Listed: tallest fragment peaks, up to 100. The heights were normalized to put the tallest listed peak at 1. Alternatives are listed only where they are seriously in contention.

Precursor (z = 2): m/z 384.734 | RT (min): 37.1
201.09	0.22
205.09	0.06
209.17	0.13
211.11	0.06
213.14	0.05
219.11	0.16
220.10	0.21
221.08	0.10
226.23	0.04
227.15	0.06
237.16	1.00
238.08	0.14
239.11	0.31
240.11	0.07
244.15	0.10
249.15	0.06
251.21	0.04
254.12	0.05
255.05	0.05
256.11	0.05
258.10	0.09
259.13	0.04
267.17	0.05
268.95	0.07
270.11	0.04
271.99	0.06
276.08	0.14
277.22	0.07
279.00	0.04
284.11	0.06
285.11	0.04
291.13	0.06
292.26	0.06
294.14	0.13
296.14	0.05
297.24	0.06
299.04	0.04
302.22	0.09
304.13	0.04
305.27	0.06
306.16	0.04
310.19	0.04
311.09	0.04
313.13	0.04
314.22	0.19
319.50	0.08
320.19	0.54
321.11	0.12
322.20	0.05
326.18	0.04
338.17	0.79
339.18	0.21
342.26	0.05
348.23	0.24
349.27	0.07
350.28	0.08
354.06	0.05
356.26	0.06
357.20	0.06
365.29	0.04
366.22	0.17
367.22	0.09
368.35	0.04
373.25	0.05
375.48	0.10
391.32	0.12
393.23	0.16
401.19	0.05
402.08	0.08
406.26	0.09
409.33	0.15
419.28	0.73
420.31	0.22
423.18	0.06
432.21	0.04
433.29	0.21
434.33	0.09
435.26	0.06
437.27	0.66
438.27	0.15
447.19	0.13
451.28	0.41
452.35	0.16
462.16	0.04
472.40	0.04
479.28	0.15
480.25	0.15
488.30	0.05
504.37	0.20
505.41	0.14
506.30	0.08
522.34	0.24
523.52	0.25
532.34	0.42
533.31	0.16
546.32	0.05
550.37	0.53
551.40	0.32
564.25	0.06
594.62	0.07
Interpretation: VHTVLIS
Est. probability: 0.65
Not ruled out: something unlisted (0.35)
Peaks accounted for:
m/z 532.34: y5
m/z 237.16: b2
m/z 338.17: b3
m/z 437.27: b4
m/z 550.37: b5
m/z 201.09: y2-H2O
m/z 314.22: y3-H2O
m/z 320.19: b3-H2O
m/z 419.28: b4-H2O
m/z 209.17: a2
m/z 310.19: a3
m/z 219.11: y2 or b2-H2O
m/z 420.31: b4-H2O 13C
m/z 438.27: b4 13C
m/z 533.31: y5 13C

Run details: Derived from Arabidopsis thaliana. Experimental condition: genotype: DCS6 overexpression (YFP tag); treatment: immunoprecipitation bait DCS6 (YFP tag). Proteolysis was carried out with trypsin. Fragmentation: HCD; instrument: Orbitrap Fusion. Expect fragment mass errors of up to 0.5 m/z.